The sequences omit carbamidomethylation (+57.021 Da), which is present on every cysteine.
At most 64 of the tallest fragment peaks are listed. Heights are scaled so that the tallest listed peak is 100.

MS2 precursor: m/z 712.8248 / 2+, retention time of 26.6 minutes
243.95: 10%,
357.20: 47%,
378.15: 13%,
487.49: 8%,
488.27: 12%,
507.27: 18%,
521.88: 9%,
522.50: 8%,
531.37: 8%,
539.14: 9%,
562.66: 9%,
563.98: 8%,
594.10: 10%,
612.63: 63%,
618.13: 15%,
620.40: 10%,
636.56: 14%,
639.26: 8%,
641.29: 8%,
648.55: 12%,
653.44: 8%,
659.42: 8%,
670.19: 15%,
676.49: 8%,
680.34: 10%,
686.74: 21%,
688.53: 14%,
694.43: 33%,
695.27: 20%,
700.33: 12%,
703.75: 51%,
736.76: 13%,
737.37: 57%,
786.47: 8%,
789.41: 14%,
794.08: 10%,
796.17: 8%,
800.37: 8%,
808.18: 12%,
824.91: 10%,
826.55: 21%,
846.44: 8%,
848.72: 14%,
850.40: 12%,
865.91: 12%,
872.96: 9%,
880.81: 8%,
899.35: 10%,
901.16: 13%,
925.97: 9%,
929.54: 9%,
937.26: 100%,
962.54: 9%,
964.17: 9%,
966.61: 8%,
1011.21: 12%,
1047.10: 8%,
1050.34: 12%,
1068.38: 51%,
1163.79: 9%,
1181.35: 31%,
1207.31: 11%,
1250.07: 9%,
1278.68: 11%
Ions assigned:
y3+ +CAK	378.15
y4+ +E	507.27
y6+ +TE	737.37
y7+ +L	850.40
y8+ +S	937.26
y9+ +M	1068.38
b3+ +NEL	357.20
b4+ +M	488.27
b7+ +SLT	789.41
b11+	1278.68
parent-H2O++	703.75
Leading candidate: NELMSLTEECAK - almost certain
Explained intensity: 37%; Observed mass: 1423.635 Da; Residues the ladder does not order: N1-L3, C10-A11

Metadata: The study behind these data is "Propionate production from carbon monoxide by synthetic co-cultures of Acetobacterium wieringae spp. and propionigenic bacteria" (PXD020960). The study's record names Acetobacterium wieringae and Anaerotignum neopropionicum DSM 3847. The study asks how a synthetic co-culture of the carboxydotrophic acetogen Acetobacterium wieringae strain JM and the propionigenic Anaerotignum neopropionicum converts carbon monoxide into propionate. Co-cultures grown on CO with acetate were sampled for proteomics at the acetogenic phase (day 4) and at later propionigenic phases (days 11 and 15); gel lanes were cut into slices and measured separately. Proteolytic enzyme: trypsin. Mass spectrometer LTQ Orbitrap, fragmentation CID. The fragment scans are low resolution (about ±0.5 m/z).